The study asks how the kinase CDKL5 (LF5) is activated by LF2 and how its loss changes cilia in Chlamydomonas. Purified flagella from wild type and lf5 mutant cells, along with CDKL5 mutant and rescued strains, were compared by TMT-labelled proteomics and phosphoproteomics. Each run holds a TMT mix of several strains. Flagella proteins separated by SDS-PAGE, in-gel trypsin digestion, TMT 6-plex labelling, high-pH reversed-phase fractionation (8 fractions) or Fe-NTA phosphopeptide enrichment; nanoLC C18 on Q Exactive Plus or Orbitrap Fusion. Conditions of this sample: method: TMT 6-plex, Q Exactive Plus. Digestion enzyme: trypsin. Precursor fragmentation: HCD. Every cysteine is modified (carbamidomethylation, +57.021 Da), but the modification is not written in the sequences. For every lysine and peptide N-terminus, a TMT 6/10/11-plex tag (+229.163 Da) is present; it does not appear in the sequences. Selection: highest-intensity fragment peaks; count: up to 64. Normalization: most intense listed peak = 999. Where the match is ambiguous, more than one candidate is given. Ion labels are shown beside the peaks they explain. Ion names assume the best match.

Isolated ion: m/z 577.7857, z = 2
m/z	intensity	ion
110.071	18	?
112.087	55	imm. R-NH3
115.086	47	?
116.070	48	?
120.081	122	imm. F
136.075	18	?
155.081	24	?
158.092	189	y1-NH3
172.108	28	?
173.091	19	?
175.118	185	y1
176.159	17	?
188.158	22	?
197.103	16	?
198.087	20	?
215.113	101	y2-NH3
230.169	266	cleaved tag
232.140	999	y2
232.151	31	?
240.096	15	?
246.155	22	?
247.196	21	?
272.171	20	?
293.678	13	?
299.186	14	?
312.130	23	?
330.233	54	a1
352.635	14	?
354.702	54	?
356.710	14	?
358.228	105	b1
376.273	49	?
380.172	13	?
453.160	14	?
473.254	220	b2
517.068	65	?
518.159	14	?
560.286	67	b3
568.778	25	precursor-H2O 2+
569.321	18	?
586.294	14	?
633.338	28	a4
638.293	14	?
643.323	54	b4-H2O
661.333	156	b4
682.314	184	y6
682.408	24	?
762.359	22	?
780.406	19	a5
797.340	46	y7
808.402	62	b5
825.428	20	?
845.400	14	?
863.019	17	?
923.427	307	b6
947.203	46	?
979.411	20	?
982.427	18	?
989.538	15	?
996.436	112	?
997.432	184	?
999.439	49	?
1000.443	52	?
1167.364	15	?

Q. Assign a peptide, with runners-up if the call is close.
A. QDSTFDGR [99%]

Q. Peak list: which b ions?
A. b1, b2, b3, b4, b5 and b6.

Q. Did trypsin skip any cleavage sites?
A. Count: 0.